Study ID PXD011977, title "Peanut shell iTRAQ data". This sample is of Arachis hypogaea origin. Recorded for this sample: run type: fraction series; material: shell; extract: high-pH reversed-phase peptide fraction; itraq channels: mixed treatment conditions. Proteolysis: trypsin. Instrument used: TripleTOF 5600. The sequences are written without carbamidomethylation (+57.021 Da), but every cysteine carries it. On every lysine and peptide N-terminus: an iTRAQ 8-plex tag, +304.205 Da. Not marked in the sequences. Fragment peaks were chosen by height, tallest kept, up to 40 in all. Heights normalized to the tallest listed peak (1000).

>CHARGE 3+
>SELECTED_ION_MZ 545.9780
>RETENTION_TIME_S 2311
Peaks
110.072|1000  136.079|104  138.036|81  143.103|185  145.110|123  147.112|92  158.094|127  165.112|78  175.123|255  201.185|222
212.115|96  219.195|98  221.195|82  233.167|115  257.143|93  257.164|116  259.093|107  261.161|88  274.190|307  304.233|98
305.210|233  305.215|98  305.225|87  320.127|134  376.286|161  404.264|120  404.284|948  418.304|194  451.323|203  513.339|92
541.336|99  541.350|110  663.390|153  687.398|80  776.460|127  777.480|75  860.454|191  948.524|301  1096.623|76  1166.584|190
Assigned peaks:
* 175.123 = y1 +R
* 274.190 = y2 +V
* 663.390 = y5 +FLE
* 776.460 = y6 +L
* 948.524 = y8 +GD
* 404.284 = b1 +V
* 541.336 = b2 +H
* 860.454 = b5 +FGD
* 158.094 = y1-NH3
* 257.164 = y2-NH3
* 376.286 = a1
* 513.339 = a2
* 233.167 = int(LF-CO)
* 261.161 = int(LF)
* 320.127 = int(FGD)
* 110.072 = Imm-H
* 305.215 = whole tag
Sequence: VHFGDLFLEVR
Certainty: 99%
Chemical formula: C70[13C]7H118N19[15N]O19 | Precursor mass error: +2.1 ppm | Matched intensity: 60% | Cleavages seen: 7 of 10 | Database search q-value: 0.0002 | Observed mass: 1634.912 Da